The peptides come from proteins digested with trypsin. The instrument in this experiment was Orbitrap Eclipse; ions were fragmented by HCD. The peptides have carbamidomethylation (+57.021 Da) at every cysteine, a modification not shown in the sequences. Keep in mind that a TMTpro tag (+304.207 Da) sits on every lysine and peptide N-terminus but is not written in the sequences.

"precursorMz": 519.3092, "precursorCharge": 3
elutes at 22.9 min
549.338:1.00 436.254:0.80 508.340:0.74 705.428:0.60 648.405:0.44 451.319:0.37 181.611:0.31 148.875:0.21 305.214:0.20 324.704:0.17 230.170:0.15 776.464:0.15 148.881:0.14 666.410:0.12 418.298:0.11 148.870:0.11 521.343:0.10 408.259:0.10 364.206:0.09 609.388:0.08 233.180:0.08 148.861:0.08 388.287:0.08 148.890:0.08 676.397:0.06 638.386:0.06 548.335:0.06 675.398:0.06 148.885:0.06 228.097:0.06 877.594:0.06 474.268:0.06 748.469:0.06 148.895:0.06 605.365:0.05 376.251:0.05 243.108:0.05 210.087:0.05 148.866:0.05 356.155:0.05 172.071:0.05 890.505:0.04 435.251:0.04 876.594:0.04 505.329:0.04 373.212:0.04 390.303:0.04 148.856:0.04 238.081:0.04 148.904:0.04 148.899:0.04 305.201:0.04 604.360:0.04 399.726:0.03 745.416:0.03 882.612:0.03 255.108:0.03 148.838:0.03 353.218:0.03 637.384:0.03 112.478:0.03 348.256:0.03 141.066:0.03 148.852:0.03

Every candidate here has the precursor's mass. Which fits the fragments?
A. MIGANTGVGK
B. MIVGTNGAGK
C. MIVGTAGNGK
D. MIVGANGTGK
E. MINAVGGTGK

D fits best. Compare the matched b and y ions: 4 for A, 6 for B, 6 for C, 11 for D and 8 for E.

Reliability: 99%
Annotation: y1 451.32; y2 508.34; y3 609.39; y3++ 305.20; y4 666.41; b1 436.25; b2 549.34; b3 648.41; b4 705.43; b5 776.46; b6 890.51; y4-H2O++ 324.70; a1 408.26; a2 521.34; a5 748.47; NG internal 172.07; GAN internal 243.11; cleaved tag 305.21